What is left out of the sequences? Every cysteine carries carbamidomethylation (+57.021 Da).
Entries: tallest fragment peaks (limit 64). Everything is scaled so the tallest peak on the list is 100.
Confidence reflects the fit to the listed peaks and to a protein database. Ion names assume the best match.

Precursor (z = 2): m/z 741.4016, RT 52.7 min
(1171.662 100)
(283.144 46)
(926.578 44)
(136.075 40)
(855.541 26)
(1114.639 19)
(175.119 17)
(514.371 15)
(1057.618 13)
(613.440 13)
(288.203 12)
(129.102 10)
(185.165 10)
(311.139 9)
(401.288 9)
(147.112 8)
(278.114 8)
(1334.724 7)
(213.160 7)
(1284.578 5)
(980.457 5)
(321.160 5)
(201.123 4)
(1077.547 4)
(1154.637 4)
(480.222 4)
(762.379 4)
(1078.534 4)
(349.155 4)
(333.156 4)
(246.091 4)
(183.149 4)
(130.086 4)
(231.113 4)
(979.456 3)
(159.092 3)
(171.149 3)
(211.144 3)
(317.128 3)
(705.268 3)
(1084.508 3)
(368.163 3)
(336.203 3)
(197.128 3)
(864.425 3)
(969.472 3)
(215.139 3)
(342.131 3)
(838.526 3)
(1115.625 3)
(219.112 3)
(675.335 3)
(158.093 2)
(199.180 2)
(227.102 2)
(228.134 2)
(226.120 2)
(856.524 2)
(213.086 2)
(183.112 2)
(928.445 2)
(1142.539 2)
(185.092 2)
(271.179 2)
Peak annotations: none
Possible identities: none found
Measured neutral mass: 1480.789 Da

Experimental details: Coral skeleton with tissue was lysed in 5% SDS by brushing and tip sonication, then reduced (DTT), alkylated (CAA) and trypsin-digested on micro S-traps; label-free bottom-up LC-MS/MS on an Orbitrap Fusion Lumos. Sample details: organism: Dichocoenia stokesii; material: coral nubbin (tissue with skeleton). The protease used was trypsin. Spectrometer: Orbitrap Fusion Lumos.